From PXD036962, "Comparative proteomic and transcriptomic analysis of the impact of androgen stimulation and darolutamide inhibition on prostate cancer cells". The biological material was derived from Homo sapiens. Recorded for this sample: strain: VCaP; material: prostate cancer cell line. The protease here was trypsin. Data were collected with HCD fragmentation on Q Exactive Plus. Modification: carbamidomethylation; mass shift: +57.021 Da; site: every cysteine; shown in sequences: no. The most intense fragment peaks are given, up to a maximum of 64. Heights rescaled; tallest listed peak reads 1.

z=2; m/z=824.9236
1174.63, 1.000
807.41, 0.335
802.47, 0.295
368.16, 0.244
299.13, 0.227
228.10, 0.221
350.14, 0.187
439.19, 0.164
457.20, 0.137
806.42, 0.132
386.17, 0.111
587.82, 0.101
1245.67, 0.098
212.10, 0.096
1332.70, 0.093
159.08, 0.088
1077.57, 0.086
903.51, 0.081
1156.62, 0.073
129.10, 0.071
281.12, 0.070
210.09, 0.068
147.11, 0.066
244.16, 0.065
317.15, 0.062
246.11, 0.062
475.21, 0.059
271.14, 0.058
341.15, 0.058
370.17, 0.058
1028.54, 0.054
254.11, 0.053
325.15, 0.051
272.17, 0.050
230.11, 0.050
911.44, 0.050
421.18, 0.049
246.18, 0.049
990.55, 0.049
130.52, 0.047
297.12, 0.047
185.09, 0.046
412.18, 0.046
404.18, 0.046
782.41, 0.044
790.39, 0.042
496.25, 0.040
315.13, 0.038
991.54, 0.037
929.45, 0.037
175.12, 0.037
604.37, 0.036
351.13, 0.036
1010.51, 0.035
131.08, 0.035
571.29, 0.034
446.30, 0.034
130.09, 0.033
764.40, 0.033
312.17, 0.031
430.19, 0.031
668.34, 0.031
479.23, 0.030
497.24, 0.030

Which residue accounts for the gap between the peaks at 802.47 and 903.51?
The two peaks differ by 101.04; this matches threonine (T), residue mass 101.05.

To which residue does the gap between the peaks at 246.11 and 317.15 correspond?
The gap equals 71.04 and corresponds to alanine (A), which has a residue mass of 71.04.

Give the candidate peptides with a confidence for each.
- ASSASAPSSTPTGTTVVK: confident, 99%

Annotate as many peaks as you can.
129.10,y1-H2O+
130.09,y1-NH3+
131.08,a2+
147.11,y1+
159.08,b2+
185.09,internal PS
212.10,internal ASA-H2O
228.10,b3-H2O+
230.11,internal ASA
246.11,b3+
246.18,y2+
299.13,b4-H2O+
317.15,b4+
386.17,b5-H2O+
404.18,b5+
446.30,y4+
457.20,b6-H2O+
475.21,b6+
587.82,y12++
604.37,y6+
802.47,y8+
903.51,y9+
990.55,y10+
1077.57,y11+
1156.62,y12-H2O+
1174.63,y12+
1245.67,y13+
1332.70,y14+

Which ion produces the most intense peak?
It is y12+ at m/z 1174.63: the last 12 residues (PSSTPTGTTVVK), charge 1+.

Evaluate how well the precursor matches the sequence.
A theoretical m/z of 824.9230 puts the error at +0.7 ppm.